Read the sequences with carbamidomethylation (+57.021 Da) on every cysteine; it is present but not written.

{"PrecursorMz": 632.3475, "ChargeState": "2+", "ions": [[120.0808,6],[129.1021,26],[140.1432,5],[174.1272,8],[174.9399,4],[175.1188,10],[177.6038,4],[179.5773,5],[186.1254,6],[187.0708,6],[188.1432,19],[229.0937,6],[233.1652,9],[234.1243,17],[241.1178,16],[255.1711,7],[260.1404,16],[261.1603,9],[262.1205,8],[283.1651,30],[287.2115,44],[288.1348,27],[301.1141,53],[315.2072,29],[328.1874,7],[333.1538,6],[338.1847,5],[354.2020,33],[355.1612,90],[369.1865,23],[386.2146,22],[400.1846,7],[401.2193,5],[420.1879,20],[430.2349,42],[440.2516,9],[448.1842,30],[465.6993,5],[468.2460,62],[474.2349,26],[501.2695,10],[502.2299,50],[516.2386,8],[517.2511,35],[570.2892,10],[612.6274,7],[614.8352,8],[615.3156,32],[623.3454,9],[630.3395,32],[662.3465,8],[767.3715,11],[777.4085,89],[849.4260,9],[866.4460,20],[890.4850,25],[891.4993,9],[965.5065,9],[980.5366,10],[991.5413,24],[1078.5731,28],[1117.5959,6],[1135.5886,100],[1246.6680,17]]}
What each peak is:
| m/z | ion |
|---|---|
| 175.1188 | y1 +R |
| 386.2146 | y3 +PN |
| 517.2511 | y4 +M |
| 630.3395 | y5 +L |
| 777.4085 | y6 +F |
| 890.4850 | y7 +L |
| 991.5413 | y8 +T |
| 1078.5731 | y9 +S |
| 1135.5886 | y10 +G |
| 186.1254 | b2 +KG |
| 369.1865 | y3-NH3 |
| 623.3454 | precursor-H2O++ |
| 120.0808 | immonium F |
Peptide: KGSTLFLMPNR
Reliability: near certain, 99%
Modified residues: none | Error: -0.1 ppm | Matched intensity: 31% | Bonds covered: 9 of 10 | From protein: Eukaryotic peptide chain release factor GTP-binding subunit ERF3A isoform X1 (LOC113491975, A0A7E5V9S5) | Location: 482-492 | Neutral mass: 1262.680 Da | Order taken from the database: P9-N10

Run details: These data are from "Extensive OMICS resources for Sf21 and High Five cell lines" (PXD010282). Organisms in this study: Spodoptera frugiperda and Trichoplusia ni. Conditions of this sample: strain: High Five; material: cells; extract: tryptic peptides, high pH reversed-phase prefractionated; method: MaxQuant Andromeda peak list, HCD FTMS. The peptides result from digestion with trypsin. Fragment m/z values are singly charged equivalents where a charge could be assigned, and as recorded otherwise.